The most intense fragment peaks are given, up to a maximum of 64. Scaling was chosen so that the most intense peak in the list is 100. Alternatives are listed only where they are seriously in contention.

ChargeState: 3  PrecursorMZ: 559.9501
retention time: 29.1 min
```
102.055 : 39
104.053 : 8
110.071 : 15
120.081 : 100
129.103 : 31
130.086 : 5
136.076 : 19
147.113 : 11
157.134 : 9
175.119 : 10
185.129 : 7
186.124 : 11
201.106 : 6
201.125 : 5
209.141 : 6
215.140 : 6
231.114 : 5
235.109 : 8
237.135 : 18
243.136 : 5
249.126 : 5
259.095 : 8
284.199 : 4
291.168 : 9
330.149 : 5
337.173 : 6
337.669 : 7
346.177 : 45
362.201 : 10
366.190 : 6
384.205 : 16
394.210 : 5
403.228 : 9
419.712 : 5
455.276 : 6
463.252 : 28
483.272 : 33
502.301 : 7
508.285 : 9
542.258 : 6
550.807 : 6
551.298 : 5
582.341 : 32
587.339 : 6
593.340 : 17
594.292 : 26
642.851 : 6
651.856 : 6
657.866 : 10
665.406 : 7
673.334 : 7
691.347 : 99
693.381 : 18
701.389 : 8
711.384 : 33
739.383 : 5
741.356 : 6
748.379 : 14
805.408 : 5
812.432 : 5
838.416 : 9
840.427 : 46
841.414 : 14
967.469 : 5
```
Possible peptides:
  HVFVVEEFPMTASGK, near certain, 99%
Elemental formula: C77H116N18O22S | Calculated mass: 1676.8232 Da | Error: +3.1 ppm | Explained intensity: 72% | Bond coverage: 12 of 14 | From protein: Acyl-CoA synthetases (AMP-forming)/AMP-acid ligases II related protein (MMP0566, Q6LZQ8) | Protein's organism: Methanococcus maripaludis | Observed mass: 1676.828 Da | Residues whose order the peaks leave open: H1-V2, S13-G14
What each peak is:
ion	m/z
imm E	102.055
imm M	104.053
imm H	110.071
imm F	120.081
y1-H2O	129.103
y1-NH3	130.086
y1	147.113
y2-H2O	186.124
a2	209.141
b2	237.135
internal EE	259.095
y3	291.168
internal PMT	330.149
y7-H2O^2	337.173
y7^2	346.177
y4	362.201
b3-H2O	366.190
b3	384.205
y8^2	419.712
a4	455.276
y5	463.252
b4	483.272
b5	582.341
y6	594.292
y7-H2O	673.334
y7	691.347
b6	711.384
a7	812.432
y8	838.416
b7	840.427

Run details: The study covers Nitratidesulfovibrio vulgaris str. Hildenborough and Methanococcus maripaludis S2. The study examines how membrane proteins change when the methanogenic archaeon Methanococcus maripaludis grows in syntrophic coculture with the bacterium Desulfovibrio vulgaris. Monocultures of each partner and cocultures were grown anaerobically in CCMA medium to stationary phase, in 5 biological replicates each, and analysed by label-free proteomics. Recorded for this sample: treatment: monoculture; material: whole cells; medium: CCMA medium, anaerobic, 37 °C; time: stationary phase. Enzyme used for proteolysis: trypsin. Fragment spectra were generated by HCD and measured on Orbitrap Exploris 480.